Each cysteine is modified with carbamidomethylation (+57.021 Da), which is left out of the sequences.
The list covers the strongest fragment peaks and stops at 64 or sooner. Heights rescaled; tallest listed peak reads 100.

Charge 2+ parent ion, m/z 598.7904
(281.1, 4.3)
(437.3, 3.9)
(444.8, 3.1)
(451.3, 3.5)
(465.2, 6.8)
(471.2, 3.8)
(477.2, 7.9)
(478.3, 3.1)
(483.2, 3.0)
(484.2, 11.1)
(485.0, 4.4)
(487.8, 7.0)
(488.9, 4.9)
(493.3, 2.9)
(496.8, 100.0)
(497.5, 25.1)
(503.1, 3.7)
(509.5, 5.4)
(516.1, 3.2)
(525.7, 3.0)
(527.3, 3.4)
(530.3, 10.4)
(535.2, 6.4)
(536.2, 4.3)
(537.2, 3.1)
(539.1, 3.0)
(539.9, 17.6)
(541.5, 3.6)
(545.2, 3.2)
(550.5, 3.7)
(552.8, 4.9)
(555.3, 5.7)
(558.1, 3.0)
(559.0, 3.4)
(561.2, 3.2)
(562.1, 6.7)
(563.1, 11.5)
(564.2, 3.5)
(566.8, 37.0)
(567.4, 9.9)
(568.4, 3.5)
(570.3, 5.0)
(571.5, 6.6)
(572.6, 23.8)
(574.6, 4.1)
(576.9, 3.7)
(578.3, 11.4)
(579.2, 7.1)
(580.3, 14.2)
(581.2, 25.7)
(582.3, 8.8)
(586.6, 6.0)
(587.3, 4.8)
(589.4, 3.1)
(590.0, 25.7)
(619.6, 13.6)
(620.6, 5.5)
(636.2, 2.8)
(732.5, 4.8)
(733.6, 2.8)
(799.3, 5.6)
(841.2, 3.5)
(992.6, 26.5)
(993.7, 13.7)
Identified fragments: 619.6 (y6); 732.5 (y7 +L); 992.6 (y9 +PY); 496.8 (y9^2+); 465.2 (b4); 578.3 (b5 +L); 437.3 (a4); 590.0 (p-H2O^2+); 620.6 (y6 13C); 733.6 (y7 13C); 993.7 (y9 13C)
Proposed peptide: GM(+15.99)PYLGRGTQT (0.99)
Modified residues: oxidation on M2
Precursor mass error: +0.6 ppm
Share of listed intensity explained: 36%
Bond coverage: 3 of 10

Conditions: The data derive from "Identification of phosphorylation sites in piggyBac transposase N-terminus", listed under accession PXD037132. The sample under study is from Homo sapiens. The study examines the nonconserved N-terminus of the piggyBac transposase and its predicted casein kinase phosphorylation sites in relation to transposition. Purified full-length transposase was analysed by LC-MS/MS to identify phosphorylation sites. Conditions of this sample: material: purified piggyBac transposase (excised gel band); extract: in-gel AspN digest. Instrument used: LTQ Orbitrap Velos. Expect fragment mass errors of up to 0.5 m/z.